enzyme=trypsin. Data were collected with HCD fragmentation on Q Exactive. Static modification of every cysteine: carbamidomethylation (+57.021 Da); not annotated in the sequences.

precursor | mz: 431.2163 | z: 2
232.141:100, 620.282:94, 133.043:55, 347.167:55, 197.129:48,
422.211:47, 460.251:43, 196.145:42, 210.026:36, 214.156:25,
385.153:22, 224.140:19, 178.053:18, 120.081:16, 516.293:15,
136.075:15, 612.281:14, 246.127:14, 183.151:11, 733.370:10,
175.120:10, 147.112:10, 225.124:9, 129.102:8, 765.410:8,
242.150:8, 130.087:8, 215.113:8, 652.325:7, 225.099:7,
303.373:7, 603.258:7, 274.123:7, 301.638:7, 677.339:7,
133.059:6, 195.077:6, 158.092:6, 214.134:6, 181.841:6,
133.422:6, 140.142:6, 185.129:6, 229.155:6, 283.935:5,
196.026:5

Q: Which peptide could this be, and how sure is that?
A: QLCLDGR
Reliability: near certain, 99%

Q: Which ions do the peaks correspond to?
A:
| m/z | ion |
|---|---|
| 232.141 | y2+ |
| 620.282 | y5+ |
| 133.043 | imm(C(cam)) |
| 347.167 | y3+ |
| 422.211 | precursor-H2O++ |
| 460.251 | y4+ |
| 214.156 | a2+ |
| 385.153 | b3-NH3+ |
| 224.140 | b2-H2O+ |
| 612.281 | b5-H2O+ |
| 246.127 | int LC-CO |
| 733.370 | y6+ |
| 175.120 | y1+ |
| 225.124 | b2-NH3+ |
| 242.150 | b2+ |
| 215.113 | y2-NH3+ |
| 603.258 | y5-NH3+ |
| 274.123 | int LC |
| 301.638 | y5-H2O++ |
| 158.092 | y1-NH3+ |

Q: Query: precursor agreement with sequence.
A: Error in ppm: +0.7 (calculated m/z 431.2160).

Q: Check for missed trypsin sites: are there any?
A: The peptide contains none.